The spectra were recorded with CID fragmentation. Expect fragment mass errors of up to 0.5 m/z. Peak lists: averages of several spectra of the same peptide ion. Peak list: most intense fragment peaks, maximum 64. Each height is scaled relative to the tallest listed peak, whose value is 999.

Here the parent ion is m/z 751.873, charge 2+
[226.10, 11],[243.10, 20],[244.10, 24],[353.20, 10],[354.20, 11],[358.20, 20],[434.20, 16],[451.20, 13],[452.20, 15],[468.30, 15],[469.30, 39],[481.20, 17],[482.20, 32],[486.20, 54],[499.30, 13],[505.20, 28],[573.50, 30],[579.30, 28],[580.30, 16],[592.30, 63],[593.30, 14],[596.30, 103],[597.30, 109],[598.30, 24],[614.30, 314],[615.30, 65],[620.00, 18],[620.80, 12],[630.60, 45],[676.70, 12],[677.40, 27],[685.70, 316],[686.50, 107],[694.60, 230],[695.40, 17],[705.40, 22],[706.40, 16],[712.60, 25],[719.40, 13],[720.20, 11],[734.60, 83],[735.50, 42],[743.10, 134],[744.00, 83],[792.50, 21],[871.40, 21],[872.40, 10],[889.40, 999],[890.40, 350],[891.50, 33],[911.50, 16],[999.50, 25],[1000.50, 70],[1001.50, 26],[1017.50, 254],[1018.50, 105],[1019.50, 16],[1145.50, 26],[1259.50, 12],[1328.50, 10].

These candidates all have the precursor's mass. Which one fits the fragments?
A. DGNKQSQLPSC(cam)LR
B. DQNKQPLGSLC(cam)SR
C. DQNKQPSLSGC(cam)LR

C. Matched fragment ions of the b and y series: 5 for A, 13 for B and 19 for C.

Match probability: 0.99
Peak annotations: 505.20 = y4 | 592.30 = y5 | 705.40 = y6 | 792.50 = y7 | 889.40 = y8 | 1017.50 = y9 | 1145.50 = y10 | 573.50 = y10++ | 630.60 = y11++ | 694.60 = y12++ | 244.10 = b2 | 358.20 = b3 | 486.20 = b4 | 614.30 = b5 | 871.40 = y8-H2O | 999.50 = y9-H2O | 1000.50 = y9-NH3 | 226.10 = b2-H2O | 469.30 = b4-NH3 | 596.30 = b5-H2O | 597.30 = b5-NH3 | 743.10 = parent-H2O++ | 593.30 = y5 M+1 | 598.30 = b5-NH3 M+1 | 615.30 = b5 M+1 | 890.40 = y8 M+1 | 1001.50 = y9-NH3 M+1 | 1018.50 = y9 M+1